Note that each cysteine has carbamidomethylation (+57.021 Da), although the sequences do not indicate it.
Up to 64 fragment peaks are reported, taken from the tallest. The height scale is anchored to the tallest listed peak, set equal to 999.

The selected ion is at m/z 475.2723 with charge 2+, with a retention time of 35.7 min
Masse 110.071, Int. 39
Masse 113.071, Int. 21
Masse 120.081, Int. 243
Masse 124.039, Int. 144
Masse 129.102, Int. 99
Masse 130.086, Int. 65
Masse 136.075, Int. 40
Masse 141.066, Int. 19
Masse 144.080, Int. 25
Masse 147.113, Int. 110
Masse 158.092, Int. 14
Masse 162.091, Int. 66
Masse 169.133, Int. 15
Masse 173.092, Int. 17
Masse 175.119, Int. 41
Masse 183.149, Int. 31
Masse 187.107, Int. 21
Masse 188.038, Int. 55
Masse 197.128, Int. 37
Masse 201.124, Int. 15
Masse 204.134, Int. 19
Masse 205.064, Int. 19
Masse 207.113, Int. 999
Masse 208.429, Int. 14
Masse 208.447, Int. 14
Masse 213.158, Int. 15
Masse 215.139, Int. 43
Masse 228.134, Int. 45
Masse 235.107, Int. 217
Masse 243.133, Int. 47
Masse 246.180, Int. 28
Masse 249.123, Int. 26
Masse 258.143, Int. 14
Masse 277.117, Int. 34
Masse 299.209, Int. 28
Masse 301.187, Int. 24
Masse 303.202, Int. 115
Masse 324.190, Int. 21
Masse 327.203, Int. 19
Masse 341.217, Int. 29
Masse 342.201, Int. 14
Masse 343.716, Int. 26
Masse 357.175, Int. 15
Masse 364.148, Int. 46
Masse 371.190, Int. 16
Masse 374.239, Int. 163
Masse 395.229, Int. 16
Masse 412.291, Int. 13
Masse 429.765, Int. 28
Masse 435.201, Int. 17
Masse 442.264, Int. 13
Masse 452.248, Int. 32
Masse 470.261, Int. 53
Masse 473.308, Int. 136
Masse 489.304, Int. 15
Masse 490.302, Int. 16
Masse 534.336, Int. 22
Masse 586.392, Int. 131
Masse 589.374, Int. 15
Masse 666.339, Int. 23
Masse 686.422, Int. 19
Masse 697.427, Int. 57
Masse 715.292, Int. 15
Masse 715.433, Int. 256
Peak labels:
- 147.113: y1
- 246.180: y2
- 303.202: y3
- 374.239: y4
- 473.308: y5
- 586.392: y6
- 715.433: y7
- 235.107: b2
- 364.148: b3
- 129.102: y1-H2O
- 130.086: y1-NH3
- 697.427: y7-H2O
- 207.113: a2
- 213.158: internal-IV
- 215.139: internal-EI-CO
- 228.134: internal-VAG
- 243.133: internal-EI
- 249.123: internal-FE-CO
- 277.117: internal-FE
- 324.190: internal-EIV-H2O
- 327.203: internal-VAGV
- 341.217: internal-IVAG
- 342.201: internal-EIV
- 120.081: immonium F
Possible sequences:
1. SFEIVAGVK (prob. 99%)
PTMs: none
Molecular formula: C44H72N10O13
Theoretical neutral mass: 948.5280 Da
Precursor mass error: +2.1 ppm
Cleavages seen: 7 of 8
Observed mass: 948.530 Da
Order not shown by the fragments: S1-F2

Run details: Protease for the digest: trypsin. Instrument used: Q Exactive. Fragmentation used: HCD.